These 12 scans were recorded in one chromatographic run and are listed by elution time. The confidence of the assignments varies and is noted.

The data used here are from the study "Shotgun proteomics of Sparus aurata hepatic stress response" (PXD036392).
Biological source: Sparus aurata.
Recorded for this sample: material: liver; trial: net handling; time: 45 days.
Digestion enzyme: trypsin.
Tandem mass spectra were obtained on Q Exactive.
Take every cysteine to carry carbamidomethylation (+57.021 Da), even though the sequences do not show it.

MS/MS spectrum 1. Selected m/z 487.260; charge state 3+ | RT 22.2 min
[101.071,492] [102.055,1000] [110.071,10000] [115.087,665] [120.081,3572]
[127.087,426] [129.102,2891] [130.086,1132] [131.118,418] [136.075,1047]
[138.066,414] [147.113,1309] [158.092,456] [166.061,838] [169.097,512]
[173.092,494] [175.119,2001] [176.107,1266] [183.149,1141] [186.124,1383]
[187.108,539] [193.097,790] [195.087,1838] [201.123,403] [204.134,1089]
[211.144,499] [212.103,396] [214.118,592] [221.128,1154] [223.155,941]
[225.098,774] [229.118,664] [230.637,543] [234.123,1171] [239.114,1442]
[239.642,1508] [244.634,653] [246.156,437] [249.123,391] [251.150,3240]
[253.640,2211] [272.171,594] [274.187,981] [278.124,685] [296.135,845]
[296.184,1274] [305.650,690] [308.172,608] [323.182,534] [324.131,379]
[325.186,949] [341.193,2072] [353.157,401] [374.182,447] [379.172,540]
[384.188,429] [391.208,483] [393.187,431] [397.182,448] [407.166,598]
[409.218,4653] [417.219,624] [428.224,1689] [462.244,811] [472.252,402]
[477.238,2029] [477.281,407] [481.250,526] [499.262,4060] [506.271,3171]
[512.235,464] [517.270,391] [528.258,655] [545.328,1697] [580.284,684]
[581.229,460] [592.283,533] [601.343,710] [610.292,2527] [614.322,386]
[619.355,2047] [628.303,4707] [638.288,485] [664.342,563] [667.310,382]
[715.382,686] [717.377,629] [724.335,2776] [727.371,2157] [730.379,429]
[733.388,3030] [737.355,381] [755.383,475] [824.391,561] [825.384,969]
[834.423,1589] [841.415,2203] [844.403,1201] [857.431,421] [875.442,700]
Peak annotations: 147.11 = y1 +K | 204.13 = y2 +G | 341.19 = y3 +H | 428.22 = y4 +S | 499.26 = y5 +A | 628.30 = y6 +E | 727.37 = y7 +V | 841.42 = y8 +N | 251.15 = b2 +LH | 308.17 = b3 +G | 409.22 = b4 +T | 506.27 = b5 +P | 253.64 = b5++ | 619.36 = b6 +I | 129.10 = y1-H2O | 130.09 = y1-NH3 | 186.12 = y2-H2O | 187.11 = y2-NH3 | 323.18 = y3-H2O | 610.29 = y6-H2O | 305.65 = y6-H2O++ | 824.39 = y8-NH3 | 517.27 = y10-H2O++ | 391.21 = b4-H2O | 244.63 = b5-H2O++ | 601.34 = b6-H2O | 715.38 = b7-H2O | 472.25 = b9-H2O++ | 223.16 = a2 | 183.15 = internal PI-CO | 195.09 = internal HG | 201.12 = internal VE-CO | 211.14 = internal PI | 214.12 = internal NV | 225.10 = internal SH | 229.12 = internal VE | 278.12 = internal HGT-H2O | 296.14 = internal HGT | 325.19 = internal PIN | 353.16 = internal ASHG | 393.19 = internal HGTP | 102.06 = Imm-E | 110.07 = Imm-H
Candidates, best first:
1. LHGTPINVEASHGK, firm
Calculated monoisotopic mass: 1458.7579 Da
Residues whose order the peaks leave open: L1-H2
Apparently also in the isolation window: FTGSYGQGR [z=2] - 175.12 = y1 | 249.12 = b2 | 417.22 = y4 | 580.28 = y5 | 724.34 = y7 | 825.38 = y8

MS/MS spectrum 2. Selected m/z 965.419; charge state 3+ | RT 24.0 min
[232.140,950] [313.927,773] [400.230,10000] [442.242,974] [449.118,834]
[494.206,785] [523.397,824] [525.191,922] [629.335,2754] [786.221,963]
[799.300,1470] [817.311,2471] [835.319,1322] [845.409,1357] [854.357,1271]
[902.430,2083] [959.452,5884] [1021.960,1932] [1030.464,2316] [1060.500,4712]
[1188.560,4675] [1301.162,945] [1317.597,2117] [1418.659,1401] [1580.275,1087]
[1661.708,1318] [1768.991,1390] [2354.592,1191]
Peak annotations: 232.14 = y2 +GR | 400.23 = y4 +PA | 629.34 = y6 +TQ | 845.41 = y8 +SE | 902.43 = y9 +G | 959.45 = y10 +G | 1060.50 = y11 +T | 1188.56 = y13 +GA | 1317.60 = y14 +E | 1418.66 = y15 +T | 1030.46 = y23++ | 835.32 = b9 | 1021.96 = y23-NH3++ | 817.31 = b9-H2O
Candidates, best first:
1. GPTCSSSSAPGTGQGGSTEGATGGSETQPAGR, good
Calculated monoisotopic mass: 2893.2380 Da
Residues whose order the peaks leave open: G1-A9, P10-S17, G20-A21, S25-E26, T27-Q28, P29-A30, G31-R32

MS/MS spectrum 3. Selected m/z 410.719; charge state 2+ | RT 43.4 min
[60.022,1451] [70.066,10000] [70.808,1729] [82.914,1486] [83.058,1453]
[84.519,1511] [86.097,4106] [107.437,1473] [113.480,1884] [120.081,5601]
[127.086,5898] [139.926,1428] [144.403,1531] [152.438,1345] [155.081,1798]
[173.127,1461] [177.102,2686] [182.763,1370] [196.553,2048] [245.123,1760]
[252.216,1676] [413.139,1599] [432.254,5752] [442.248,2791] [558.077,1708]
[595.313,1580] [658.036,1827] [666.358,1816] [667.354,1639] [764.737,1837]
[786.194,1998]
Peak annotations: 432.25 = y4 | 666.36 = y6 +SF | 155.08 = b2 +GP | 245.12 = y2-NH3 | 127.09 = a2 | 70.07 = Imm-P | 86.10 = Imm-L/I | 120.08 = Imm-F
Candidates, best first:
1. GPSFGLSR, good
Calculated monoisotopic mass: 819.4239 Da
Residues whose order the peaks leave open: G1-P2, S3-F4, G5-R8

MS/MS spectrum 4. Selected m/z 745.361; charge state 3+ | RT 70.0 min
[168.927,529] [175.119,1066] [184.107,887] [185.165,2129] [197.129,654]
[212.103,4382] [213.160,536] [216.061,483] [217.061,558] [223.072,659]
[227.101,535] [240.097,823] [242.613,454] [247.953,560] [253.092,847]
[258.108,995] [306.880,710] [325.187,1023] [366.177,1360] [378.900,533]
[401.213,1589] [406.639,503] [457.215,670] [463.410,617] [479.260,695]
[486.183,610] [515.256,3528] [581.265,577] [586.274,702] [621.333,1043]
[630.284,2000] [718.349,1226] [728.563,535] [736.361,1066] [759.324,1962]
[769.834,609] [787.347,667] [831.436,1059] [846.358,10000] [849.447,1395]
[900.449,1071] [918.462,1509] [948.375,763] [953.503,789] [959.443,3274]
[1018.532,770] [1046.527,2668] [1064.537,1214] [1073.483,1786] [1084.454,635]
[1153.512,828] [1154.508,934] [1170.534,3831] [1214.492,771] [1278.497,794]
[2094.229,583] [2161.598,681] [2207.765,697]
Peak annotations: 175.12 = y1 +R | 401.21 = y3 +PE | 515.26 = y4 +N | 630.28 = y5 +D | 759.32 = y6 +E | 846.36 = y7 +S | 959.44 = y8 +I | 1073.48 = y9 +N | 1170.53 = y10 +P | 258.11 = b2 +EQ | 621.33 = b5 +IIH | 736.36 = b6 +D | 849.45 = b7 +L | 1064.54 = b9 +SQ | 1153.51 = y10-NH3 | 240.10 = b2-H2O | 718.35 = b6-H2O | 831.44 = b7-H2O | 918.46 = b8-H2O | 1046.53 = b9-H2O | 184.11 = internal PN-CO | 212.10 = internal PN | 227.10 = internal PE | 253.09 = internal HD | 325.19 = internal PNI | 366.18 = internal IHD | 479.26 = internal IIHD | 1154.51 = y10-NH3 M+1
Candidates, best first:
1. EQIIHDLSQPNISEDNPER, firm
Calculated monoisotopic mass: 2233.0611 Da
Residues whose order the peaks leave open: E1-Q2, I3-H5, S8-Q9, P17-E18

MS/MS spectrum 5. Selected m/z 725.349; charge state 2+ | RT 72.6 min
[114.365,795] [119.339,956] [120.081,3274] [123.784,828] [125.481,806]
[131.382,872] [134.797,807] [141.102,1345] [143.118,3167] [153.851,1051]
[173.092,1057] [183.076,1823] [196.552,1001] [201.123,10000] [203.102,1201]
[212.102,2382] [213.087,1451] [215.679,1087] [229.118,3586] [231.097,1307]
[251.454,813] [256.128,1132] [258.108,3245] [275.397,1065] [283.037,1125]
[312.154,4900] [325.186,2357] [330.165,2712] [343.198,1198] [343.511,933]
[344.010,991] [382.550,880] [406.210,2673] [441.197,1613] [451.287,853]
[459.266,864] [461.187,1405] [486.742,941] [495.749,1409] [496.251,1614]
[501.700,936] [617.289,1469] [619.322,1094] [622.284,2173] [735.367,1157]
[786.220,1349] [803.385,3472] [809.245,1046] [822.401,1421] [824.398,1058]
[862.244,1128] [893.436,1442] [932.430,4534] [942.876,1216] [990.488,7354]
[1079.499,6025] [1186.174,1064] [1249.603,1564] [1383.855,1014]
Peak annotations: 461.19 = y4 | 617.29 = y5 +R | 803.39 = y7 +SV | 932.43 = y8 +E | 1079.50 = y9 +F | 1249.60 = y11 +GI | 258.11 = b3 +EAG | 183.08 = b2-H2O | 486.74 = b9-NH3++ | 173.09 = a2 | 120.08 = Imm-F
Candidates, best first:
1. EAGIFESVRPSEE, good
Calculated monoisotopic mass: 1448.6783 Da
Residues whose order the peaks leave open: E1-A2, S7-V8, P10-E13
Apparently also in the isolation window: DITEPASLSEAGMK [z=2] - 229.12 = b2 | 330.17 = b3 | 406.21 = y4 | 622.28 = y6 | 735.37 = y7 | 822.40 = y8 | 893.44 = y9 | 990.49 = y10

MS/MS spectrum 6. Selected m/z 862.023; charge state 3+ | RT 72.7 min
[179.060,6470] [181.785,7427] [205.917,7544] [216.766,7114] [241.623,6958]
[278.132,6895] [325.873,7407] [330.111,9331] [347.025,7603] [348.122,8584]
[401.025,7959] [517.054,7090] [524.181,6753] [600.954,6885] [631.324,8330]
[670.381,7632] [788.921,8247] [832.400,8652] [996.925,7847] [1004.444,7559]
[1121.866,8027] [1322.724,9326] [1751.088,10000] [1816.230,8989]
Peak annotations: 631.32 = y5 | 832.40 = y8 +SGG | 1004.44 = y10 +GD | 348.12 = b3 +DTM | 330.11 = b3-H2O
Candidates, best first:
1. DTMVCAGGDGVVSGCNGDSGGPLNCK, tentative

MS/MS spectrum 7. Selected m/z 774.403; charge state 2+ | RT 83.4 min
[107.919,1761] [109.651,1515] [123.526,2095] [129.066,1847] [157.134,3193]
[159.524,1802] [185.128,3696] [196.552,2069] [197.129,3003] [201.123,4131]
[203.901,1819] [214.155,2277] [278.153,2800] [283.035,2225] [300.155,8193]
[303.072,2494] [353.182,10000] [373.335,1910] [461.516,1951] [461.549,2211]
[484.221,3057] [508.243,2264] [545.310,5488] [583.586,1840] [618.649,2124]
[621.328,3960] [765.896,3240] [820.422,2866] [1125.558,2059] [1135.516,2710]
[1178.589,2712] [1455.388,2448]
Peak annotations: 278.15 = y2 +MK | 508.24 = y4 +TE | 621.33 = y5 +L | 820.42 = y7 +AQ | 1178.59 = y10 +MVQ | 353.18 = b3-NH3 | 484.22 = b4-NH3 | 214.16 = a2
Candidates, best first:
1. QLQMVQAQLTEMK, good
Calculated monoisotopic mass: 1546.7847 Da
Residues whose order the peaks leave open: Q1-Q3, M4-Q6, A7-Q8, T10-E11, M12-K13

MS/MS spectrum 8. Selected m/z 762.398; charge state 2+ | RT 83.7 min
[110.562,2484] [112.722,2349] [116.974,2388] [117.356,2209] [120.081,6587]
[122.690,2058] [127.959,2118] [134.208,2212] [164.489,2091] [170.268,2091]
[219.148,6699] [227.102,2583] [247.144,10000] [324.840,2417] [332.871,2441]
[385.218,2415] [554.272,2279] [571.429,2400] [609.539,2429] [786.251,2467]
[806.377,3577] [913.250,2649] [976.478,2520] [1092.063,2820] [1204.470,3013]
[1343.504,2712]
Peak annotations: 806.38 = y9 | 976.48 = y11 +GL | 247.14 = b2 +VF | 219.15 = a2 | 120.08 = Imm-F
Candidates, best first:
1. VFLTSGLGGMSGAQAK, tentative

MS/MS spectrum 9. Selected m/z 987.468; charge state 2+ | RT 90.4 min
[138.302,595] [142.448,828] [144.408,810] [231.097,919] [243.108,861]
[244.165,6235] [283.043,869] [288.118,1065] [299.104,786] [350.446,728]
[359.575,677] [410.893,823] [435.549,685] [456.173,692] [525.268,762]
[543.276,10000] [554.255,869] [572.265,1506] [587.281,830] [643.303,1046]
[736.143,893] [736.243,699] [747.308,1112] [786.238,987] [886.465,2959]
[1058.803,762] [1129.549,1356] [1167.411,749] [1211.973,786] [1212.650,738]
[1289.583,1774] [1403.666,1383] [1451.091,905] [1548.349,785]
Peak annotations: 244.17 = y2 +PK | 543.28 = y5 +PSD | 886.47 = y8 +PFV | 1129.55 = y11 +GGE | 1289.58 = y12 +C | 231.10 = b2 +TE | 288.12 = b3 +G | 572.27 = b6 +ANV | 525.27 = y5-H2O | 456.17 = b5-NH3 | 554.26 = b6-H2O | 243.11 = internal GAN | 643.30 = internal PFVPSD
Candidates, best first:
1. TEGANVLCGGEPFVPSDPK, good
Calculated monoisotopic mass: 1972.9200 Da
Residues whose order the peaks leave open: T1-E2, A4-V6, G9-E11, P12-V14, P15-D17, P18-K19

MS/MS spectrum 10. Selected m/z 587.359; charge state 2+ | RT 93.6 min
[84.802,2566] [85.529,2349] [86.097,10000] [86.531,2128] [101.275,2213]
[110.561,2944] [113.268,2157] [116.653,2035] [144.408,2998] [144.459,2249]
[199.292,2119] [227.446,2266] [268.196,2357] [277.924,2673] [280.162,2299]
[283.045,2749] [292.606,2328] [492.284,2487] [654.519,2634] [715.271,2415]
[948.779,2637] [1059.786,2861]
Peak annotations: 492.28 = y4
Candidates, best first:
1. AKSKPVAFAVR, tentative

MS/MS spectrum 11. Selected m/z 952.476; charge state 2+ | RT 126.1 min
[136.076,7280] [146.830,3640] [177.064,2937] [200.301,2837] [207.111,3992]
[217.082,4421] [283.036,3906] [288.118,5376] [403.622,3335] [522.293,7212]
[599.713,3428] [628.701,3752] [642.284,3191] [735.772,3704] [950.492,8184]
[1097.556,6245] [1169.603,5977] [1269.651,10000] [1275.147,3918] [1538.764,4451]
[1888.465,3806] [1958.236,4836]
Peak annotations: 522.29 = y4 | 950.49 = y9 | 1097.56 = y10 +F | 1269.65 = y12 +TA | 207.11 = a2 | 217.08 = internal SE | 288.12 = internal SEA | 136.08 = Imm-Y
Candidates, best first:
1. AYSEALTAFGNGSLFVEK, tentative

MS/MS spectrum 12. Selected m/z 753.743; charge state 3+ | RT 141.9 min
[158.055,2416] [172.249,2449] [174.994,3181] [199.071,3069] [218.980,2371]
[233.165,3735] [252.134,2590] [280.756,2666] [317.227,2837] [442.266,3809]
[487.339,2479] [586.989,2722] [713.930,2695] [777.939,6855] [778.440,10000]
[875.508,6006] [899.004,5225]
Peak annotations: 875.51 = y7 | 777.94 = y13++ | 899.00 = y15++ +LE | 199.07 = b2-H2O | 778.44 = y13++ M+1
Candidates, best first:
1. ESVFLEPPRITDLFVNVQR, tentative